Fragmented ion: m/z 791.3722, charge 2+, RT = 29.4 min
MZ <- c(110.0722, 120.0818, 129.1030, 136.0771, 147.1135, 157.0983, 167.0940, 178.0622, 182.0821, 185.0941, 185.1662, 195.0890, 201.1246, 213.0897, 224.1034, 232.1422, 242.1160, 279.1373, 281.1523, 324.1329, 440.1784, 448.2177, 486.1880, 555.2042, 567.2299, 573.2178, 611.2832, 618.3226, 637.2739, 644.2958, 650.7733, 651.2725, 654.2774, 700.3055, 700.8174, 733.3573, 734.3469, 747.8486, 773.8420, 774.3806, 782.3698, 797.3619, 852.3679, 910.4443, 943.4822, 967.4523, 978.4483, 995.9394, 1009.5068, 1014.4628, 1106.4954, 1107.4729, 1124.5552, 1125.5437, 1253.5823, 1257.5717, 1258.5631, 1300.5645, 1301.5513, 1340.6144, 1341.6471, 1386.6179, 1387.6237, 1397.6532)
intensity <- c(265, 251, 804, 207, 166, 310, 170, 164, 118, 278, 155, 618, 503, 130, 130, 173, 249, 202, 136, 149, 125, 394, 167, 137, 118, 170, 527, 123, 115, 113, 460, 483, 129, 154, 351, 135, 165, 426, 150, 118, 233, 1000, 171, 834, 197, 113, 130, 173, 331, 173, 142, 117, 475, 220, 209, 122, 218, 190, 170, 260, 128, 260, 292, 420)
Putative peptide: SPGSEDVLWYSEGR [fairly confident]
Modifications: none
Precursor error: +12.1 ppm
Bonds covered: 11 of 13
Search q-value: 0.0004
Observed mass: 1580.730 Da
Peak identities: Imm-Y 136.0771, a_2 157.0983, b_2 185.0941, b_3-H2O 224.1034, y_2 232.1422, b_3 242.1160, b_5-H2O 440.1784, y_4 448.2177, int PGSED 486.1880, b_6-H2O 555.2042, b_6 573.2178, y_5 611.2832, b_7-H2O 654.2774, y_13²⁺ 747.8486, p-H2O²⁺ 782.3698, y_6 797.3619, y_7 910.4443, y_8 1009.5068, y_9 1124.5552, y_10 1253.5823, y_11 1340.6144, y_12 1397.6532

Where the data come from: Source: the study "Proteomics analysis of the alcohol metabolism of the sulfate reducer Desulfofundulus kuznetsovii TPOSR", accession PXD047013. The sample comes from Desulfofundulus sp. TPOSR. Digestion: trypsin. Recorded with HCD fragmentation (instrument: Orbitrap Exploris 480).